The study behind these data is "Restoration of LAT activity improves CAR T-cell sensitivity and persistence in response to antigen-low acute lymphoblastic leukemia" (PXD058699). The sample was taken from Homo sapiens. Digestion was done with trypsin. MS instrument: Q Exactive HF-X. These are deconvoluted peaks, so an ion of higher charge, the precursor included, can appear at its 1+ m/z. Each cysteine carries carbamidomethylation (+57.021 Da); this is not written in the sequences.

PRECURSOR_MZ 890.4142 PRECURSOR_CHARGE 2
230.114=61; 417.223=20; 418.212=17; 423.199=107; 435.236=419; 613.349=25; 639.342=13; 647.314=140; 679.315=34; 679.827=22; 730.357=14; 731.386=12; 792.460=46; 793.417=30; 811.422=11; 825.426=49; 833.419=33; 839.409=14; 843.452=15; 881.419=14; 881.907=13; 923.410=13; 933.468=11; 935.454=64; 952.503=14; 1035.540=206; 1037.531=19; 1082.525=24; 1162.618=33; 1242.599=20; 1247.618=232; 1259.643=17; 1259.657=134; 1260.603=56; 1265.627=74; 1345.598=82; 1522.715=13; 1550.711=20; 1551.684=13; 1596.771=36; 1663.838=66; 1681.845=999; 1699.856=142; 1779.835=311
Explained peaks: y3-H2O = 417.223 | y3-NH3 = 418.212 | b4 = 423.199 | y3 = 435.236 | y5 = 647.314 | y10++ = 679.315 | y6-H3PO4 = 730.357 | a7 = 811.422 | b7 = 839.409 | precursor-H2O++ = 881.419 | precursor-NH3++ = 881.907 | y7-H2O = 923.410 | b8 = 952.503 | b9-H3PO4 = 1035.540 | b11-H3PO4 = 1247.618 | y10-H3PO4 = 1259.657 | b11 = 1345.598 | precursor = 1779.835
Rank 1: LGHDPYRLT(ph)PDPYR
Certainty: probable, 90%
Modified residues: phosphorylation on T9 | Elemental formula: C77H115N22O25P | Calculated mass: 1778.8141 Da | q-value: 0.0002 | Measured neutral mass: 1778.814 Da | Residues whose order the peaks leave open: L1-D4, P5-R7, P10-D11, P12-R14